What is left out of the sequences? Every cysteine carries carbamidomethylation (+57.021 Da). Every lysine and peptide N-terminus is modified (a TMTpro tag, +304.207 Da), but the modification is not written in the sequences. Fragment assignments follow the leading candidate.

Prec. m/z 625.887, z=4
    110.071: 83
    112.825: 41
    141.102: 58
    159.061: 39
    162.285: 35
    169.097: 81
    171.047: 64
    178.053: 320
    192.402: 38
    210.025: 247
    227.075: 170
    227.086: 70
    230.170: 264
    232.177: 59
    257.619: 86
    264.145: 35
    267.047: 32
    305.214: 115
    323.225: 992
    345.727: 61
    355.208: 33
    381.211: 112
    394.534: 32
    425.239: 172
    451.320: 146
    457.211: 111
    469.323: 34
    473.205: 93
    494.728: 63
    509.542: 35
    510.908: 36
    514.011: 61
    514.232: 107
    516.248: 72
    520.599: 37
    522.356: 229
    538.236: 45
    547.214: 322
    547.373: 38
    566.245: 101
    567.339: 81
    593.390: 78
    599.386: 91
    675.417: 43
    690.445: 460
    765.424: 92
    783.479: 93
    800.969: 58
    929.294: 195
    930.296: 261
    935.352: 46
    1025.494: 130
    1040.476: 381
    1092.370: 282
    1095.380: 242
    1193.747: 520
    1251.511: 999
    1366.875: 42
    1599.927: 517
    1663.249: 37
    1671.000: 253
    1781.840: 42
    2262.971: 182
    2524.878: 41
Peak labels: y1 (451.32), y2 (522.36), y3 (593.39), y4 (690.45), y4++ (345.73), b6 (1193.75), Imm-H (110.07), intact tag (305.21)
Assignment: LSQGAKPGHGGVLPAAK, probability 0.90
Modified residues: only the fixed ones
Molecular formula: C94[13C]21H193N25[15N]6O29
Calculated mass: 2499.5107 Da
Explained intensity: 17%
Cleavages seen: 5 of 16

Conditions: Protease: trypsin. Measured on Orbitrap Exploris 480. Multiply charged fragments may be listed at their singly charged m/z, since the data were charge-deconvoluted.